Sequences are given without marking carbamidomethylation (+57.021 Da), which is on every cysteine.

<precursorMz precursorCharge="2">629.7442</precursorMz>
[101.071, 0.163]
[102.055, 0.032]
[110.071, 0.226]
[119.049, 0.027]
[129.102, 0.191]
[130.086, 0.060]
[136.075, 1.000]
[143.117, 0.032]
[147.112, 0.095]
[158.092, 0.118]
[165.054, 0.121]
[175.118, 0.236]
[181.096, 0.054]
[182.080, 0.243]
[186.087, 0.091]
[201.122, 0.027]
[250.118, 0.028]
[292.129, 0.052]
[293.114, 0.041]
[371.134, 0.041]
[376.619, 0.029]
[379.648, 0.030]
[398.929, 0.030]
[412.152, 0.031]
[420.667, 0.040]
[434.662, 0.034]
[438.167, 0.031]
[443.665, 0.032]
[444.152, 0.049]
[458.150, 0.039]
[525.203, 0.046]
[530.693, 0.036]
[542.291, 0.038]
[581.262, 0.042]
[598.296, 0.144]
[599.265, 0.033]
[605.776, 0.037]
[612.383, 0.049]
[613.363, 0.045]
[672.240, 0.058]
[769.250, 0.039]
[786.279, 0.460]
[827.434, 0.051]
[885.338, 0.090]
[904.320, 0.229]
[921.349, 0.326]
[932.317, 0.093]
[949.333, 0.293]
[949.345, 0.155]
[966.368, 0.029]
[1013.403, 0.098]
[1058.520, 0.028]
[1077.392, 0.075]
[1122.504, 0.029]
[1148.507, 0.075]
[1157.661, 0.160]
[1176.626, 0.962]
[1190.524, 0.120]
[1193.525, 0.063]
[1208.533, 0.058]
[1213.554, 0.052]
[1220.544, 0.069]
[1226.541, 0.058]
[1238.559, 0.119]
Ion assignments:
  182.080 y1
  186.087 b2
  438.167 b4
  525.203 b5
  672.240 b6
  786.279 b7
  949.345 b8
  1077.392 b9
  292.129 y2-H2O
  293.114 y2-NH3
  769.250 b7-NH3
  885.338 b8-CH4SO
  932.317 b8-NH3
  1013.403 b9-CH4SO
  530.693 b9-NH3++
  158.092 a2
  921.349 a8
  101.071 immonium Q
  110.071 immonium H
  136.075 immonium Y
Candidate sequences:
  NADHSM[+15.9949]NYQY	confident, 99%
Monoisotopic mass: 1257.4721 Da
Explained intensity: 46%
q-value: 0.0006
Protein: Interleukin enhancer-binding factor 3 (ILF3, Q12906)
Protein positions: 884-893
Organism: Homo sapiens
Observed mass: 1257.474 Da
Cleavage: one end was not made by the enzyme

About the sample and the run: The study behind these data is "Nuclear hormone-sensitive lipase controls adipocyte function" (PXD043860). The sample is from Homo sapiens. The digestion used trypsin. Spectrometer: Q Exactive. The software merged each recognised isotope cluster into one peak at charge 1.